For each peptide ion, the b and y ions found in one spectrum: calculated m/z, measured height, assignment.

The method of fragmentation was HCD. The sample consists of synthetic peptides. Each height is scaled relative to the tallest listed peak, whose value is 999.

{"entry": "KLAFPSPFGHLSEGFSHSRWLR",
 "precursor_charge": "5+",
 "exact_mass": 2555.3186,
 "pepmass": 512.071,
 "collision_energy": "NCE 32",
 "peaks": [[638.3237,999,"y16+++"],[460.2918,807,"b4"],[681.3391,521,"y11++"],[737.8811,336,"y12++"],[834.9213,284,"y14++"],[605.9728,274,"y15+++"],[175.1190,242,"y1"],[573.3018,198,"y9++"],[537.9428,178,"y13+++"],[637.8231,177,"y10++"],[556.9500,159,"y14+++"],[806.4106,122,"y13++"],[288.2030,97,"y2"],[908.4555,89,"y15++"],[667.3344,89,"y17+++"],[644.3766,70,"b6"],[313.2234,67,"b3"],[641.8508,52,"b12++"],[471.2505,52,"b13+++"],[471.2568,52,"y7++"],[279.1759,41,"b5++"],[544.7911,30,"y8++"],[322.6920,28,"b6++"],[539.2805,27,"b15+++"],[242.1863,21,"b2"],[427.7408,21,"y6++"],[956.9819,21,"y16++"],[359.2114,16,"y5++"],[474.2823,14,"y3"],[382.5370,14,"y9+++"]]}

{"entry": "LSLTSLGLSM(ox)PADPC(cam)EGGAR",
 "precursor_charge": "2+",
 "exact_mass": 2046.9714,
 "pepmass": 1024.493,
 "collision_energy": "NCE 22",
 "peaks": [[1029.4418,999,"y10"],[746.3250,733,"y7"],[1263.5093,347,"y12"],[1433.6147,276,"y14"],[1019.5442,233,"b10"],[1302.6610,178,"b13"],[1176.4772,176,"y11"],[861.3519,160,"y8"],[785.4767,128,"b8"],[360.1990,107,"y4"],[615.3712,102,"b6"],[672.3926,97,"b7"],[872.5088,79,"b9"],[1376.5933,71,"y13"],[867.8929,70,"y17++"],[415.2551,68,"b4"],[817.3691,66,"y16++"],[502.2871,60,"b5"],[773.8531,52,"y15++"],[1187.6340,51,"b12"],[924.4349,45,"y18++"],[175.1190,44,"y1"],[1546.6989,41,"y15"],[489.2416,39,"y5"],[717.3110,33,"y14++"],[1633.7308,26,"y16"],[303.1775,25,"y3"],[201.1234,16,"b2"],[1688.7870,15,"b16"],[314.2074,15,"b3"],[246.1561,13,"y2"],[649.2722,13,"y6"]]}

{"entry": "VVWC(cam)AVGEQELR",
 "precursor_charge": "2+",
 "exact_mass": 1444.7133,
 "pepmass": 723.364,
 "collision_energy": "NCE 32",
 "peaks": [[731.3682,999,"y6"],[901.4738,930,"y8"],[1061.5044,753,"y9"],[830.4366,614,"y7"],[1247.5837,429,"y10"],[199.1441,166,"b2"],[288.2030,121,"y2"],[175.1190,120,"y1"],[674.3468,95,"y5"],[616.2912,84,"b5"],[385.2234,77,"b3"],[624.2955,59,"y10++"],[417.2456,37,"y3"],[531.2559,31,"y9++"],[715.3596,22,"b6"],[415.7220,18,"y7++"],[1346.6521,10,"y11"]]}

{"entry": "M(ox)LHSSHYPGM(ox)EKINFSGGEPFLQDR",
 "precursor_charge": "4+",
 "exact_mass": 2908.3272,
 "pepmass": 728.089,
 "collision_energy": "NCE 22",
 "peaks": [[712.3156,999,"b19+++"],[388.2085,984,"y6++"],[775.4097,749,"y6"],[1067.9697,355,"b19++"],[679.9948,289,"y18+++"],[436.6896,222,"b7++"],[1019.4886,205,"y18++"],[872.3719,167,"b7"],[709.3086,161,"b6"],[531.2885,99,"y4"],[1018.4952,87,"y9"],[631.2870,84,"b16+++"],[678.3569,83,"y5"],[744.6664,79,"b20+++"],[418.2045,58,"y3"],[883.7432,55,"y23+++"],[355.1580,54,"b6++"],[734.3492,50,"y19+++"],[961.4738,43,"y8"],[650.2942,36,"b17+++"],[1105.5272,35,"y10"],[838.0569,35,"y22+++"],[904.4523,35,"y7"],[793.6893,34,"b21+++"],[946.4269,32,"b16++"],[831.3840,27,"b22+++"],[509.7513,27,"y9++"],[261.1267,25,"b2"],[398.1856,22,"b3"],[602.2764,22,"b15+++"],[553.2673,22,"y10++"],[974.9377,19,"b17++"],[290.1459,18,"y2"],[175.1190,17,"y1"]]}

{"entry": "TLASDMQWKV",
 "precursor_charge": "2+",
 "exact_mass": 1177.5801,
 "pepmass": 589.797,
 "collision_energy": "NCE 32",
 "peaks": [[964.4557,999,"y8"],[215.1390,805,"b2"],[893.4186,312,"y7"],[246.1812,272,"y2"],[432.2605,245,"y3"],[286.1761,110,"b3"],[806.3865,108,"y6"],[118.0863,58,"y1"],[560.3191,46,"y4"],[488.2351,25,"b5"]]}

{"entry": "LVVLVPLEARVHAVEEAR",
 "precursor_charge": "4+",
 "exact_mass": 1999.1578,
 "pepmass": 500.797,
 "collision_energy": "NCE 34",
 "peaks": [[738.8995,999,"y13++"],[213.1598,506,"b2"],[492.9354,421,"y13+++"],[633.8311,186,"y11++"],[690.3731,179,"y12++"],[788.4337,167,"y14++"],[569.3098,110,"y10++"],[246.1561,100,"y2"],[312.2282,77,"b3"],[844.9758,61,"y15++"],[175.1190,33,"y1"],[525.9583,33,"y14+++"],[674.3468,30,"y6"],[603.3097,29,"y5"],[504.2412,27,"y4"],[375.1987,21,"y3"],[811.4057,9,"y7"],[425.3122,9,"b4"],[910.4741,9,"y8"],[460.5845,8,"y12+++"],[533.7913,7,"y9++"],[406.2065,6,"y7++"],[894.5099,4,"y16++"],[379.8756,2,"y10+++"],[455.7407,2,"y8++"]]}

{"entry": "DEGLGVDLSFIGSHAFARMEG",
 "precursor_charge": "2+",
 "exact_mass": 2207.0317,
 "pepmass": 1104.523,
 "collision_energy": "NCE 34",
 "peaks": [[1062.4785,999,"y10"],[302.0983,687,"b3"],[245.0768,443,"b2"],[1175.5626,413,"y11"],[781.3661,332,"y7"],[1322.6310,294,"y12"],[1409.6631,266,"y13"],[472.2038,244,"b5"],[563.2606,243,"y5"],[710.3290,240,"y6"],[918.4250,223,"y8"],[1005.4571,218,"y9"],[761.8772,150,"y14++"],[819.3907,146,"y15++"],[492.2235,140,"y4"],[705.3351,128,"y13++"],[897.4356,127,"y17++"],[982.4883,126,"y19++"],[571.2722,126,"b6"],[686.2991,115,"b7"],[868.9249,110,"y16++"],[415.1823,66,"b4"],[1522.7471,61,"y14"]]}

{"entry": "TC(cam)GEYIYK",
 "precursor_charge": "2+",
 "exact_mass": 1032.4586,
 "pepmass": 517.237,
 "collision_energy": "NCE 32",
 "peaks": [[772.3876,999,"y6"],[310.1761,535,"y2"],[262.0856,283,"b2"],[466.7128,261,"y7++"],[147.1128,233,"y1"],[932.4182,222,"y7"],[586.3235,188,"y4"],[423.2602,134,"y3"],[715.3661,80,"y5"],[448.1497,32,"b4"],[611.2130,26,"b5"],[319.1071,26,"b3"],[724.2971,15,"b6"]]}